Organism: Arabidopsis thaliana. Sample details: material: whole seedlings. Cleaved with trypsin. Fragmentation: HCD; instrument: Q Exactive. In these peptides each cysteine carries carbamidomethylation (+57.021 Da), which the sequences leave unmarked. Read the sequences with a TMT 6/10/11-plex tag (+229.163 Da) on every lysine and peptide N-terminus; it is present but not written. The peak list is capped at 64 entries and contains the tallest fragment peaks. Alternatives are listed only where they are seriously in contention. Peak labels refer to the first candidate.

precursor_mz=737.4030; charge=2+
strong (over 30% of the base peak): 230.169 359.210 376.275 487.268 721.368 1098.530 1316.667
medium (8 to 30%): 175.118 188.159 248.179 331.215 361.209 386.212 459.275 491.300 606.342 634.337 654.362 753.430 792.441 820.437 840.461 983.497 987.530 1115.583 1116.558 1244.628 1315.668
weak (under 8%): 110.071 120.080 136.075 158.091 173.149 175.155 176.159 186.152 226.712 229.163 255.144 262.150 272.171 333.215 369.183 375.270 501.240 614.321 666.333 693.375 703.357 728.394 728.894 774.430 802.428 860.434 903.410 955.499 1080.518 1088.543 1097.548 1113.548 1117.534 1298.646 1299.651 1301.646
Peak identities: 120.080 (imm. F), 136.075 (imm. Y), 230.169 (whole tag), 331.215 (a1), 359.210 (b1), 376.275 (y1), 459.275 (a2), 487.268 (b2), 491.300 (y2), 606.342 (a3), 634.337 (b3), 654.362 (y3), 693.375 (a4), 703.357 (b4-H2O), 721.368 (b4), 728.394 (precursor-H2O++), 728.894 (precursor-H2O++ iso1), 753.430 (y4), 792.441 (a5), 802.428 (b5-H2O), 820.437 (b5), 840.461 (y5), 955.499 (a6), 983.497 (b6), 987.530 (y6), 1080.518 (b7-H2O), 1098.530 (b7), 1115.583 (y7)
Leading candidate: EQFSVYDK
Estimated confidence: high
Modified residues: only the fixed ones
Theoretical neutral mass: 1472.7917 Da
Mass error: -0.2 ppm
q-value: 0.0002
Observed mass: 1472.791 Da
Residues whose order the peaks leave open: none